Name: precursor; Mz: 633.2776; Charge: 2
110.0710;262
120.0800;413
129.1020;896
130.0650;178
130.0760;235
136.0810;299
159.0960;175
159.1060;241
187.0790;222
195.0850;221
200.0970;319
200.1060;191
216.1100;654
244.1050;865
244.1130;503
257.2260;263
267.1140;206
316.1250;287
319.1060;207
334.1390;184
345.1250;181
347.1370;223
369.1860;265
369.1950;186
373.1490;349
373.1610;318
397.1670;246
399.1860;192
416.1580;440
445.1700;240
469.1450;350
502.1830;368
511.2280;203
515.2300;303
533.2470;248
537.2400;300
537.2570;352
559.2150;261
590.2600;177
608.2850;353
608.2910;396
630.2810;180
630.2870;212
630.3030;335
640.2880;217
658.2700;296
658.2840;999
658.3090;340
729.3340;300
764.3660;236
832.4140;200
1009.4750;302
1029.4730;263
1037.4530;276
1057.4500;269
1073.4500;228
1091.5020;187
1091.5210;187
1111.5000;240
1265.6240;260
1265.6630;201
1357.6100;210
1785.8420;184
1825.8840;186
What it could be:
  GWEEGVAQM(ox)SVG (very strong)
Calculated monoisotopic mass: 1264.5394 Da | Precursor mass error: +1.0 ppm | Bonds covered: 6 of 11 | Protein match: Peptidyl-prolyl cis-trans isomerase FKBP1A (FKBP1A, P62942) | Residues: 59-70 | Species: Homo sapiens
Labelled peaks: 537.2400 (y5), 764.3660 (y8), 244.1050 (b2), 373.1490 (b3), 559.2150 (b5), 658.2840 (b6), 729.3340 (b7), 590.2600 (y6-H2O), 1073.4500 (b10-H2O), 216.1100 (a2), 630.2870 (a6), 347.1370 (int AQM(ox)), 445.1700 (int WEE)

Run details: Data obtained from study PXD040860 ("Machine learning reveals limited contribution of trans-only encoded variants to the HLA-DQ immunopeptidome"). The analysed material came from Homo sapiens. Recorded for this sample: run type: fraction series; strain: IHW09090; material: HLA-homozygous B lymphoblastoid cells; medium: RPMI with 15% fetal bovine serum and sodium pyruvate; extract: HLA-DQ-bound peptides (SPVL3 antibody affinity eluate); fraction: RP-HPLC fraction 22. The peptides went into the measurement without being digested by a protease. Instrument = TripleTOF 5600.